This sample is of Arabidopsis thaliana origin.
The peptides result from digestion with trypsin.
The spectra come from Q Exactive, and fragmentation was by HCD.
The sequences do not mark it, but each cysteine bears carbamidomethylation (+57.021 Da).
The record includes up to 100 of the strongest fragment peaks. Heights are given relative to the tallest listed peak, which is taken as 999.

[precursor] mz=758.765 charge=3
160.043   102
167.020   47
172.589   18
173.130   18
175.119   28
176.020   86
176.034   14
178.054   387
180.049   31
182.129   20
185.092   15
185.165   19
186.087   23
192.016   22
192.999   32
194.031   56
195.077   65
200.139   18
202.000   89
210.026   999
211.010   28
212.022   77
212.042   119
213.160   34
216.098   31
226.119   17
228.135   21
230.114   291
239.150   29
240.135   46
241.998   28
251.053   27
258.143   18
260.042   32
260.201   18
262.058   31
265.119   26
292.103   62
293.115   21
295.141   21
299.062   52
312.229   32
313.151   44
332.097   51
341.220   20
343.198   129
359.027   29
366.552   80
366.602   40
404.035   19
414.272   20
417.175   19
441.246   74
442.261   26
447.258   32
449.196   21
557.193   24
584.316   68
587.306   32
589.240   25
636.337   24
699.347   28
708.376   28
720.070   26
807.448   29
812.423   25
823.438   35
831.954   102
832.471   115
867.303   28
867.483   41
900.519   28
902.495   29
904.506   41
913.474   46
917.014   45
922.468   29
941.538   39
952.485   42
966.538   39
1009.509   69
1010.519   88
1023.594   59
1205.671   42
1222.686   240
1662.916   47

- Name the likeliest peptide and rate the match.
  TQLVVAPSQKPVITIDHQATK
Confidence: 99%

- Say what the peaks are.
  {"y4": 447.258, "y5 +H": 584.316, "y6 +D": 699.347, "y7 +I": 812.423, "y8 +T": 913.474, "y11 +PVI": 1222.686, "y15": 1662.916, "y15^2+": 831.954, "y16^2+ +A": 867.483, "y17^2+ +V": 917.014, "y18^2+ +V": 966.538, "b2 +TQ": 230.114, "b3 +L": 343.198, "b4 +V": 442.261, "y11-NH3": 1205.671, "y15-NH3^2+": 823.438, "a4": 414.272, "internal-PSQ-H2O": 295.141, "internal-LVV": 312.229, "internal-PSQ": 313.151, "internal-QLV": 341.220, "internal-PSQK": 441.246}

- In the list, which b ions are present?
  b2, b3 and b4.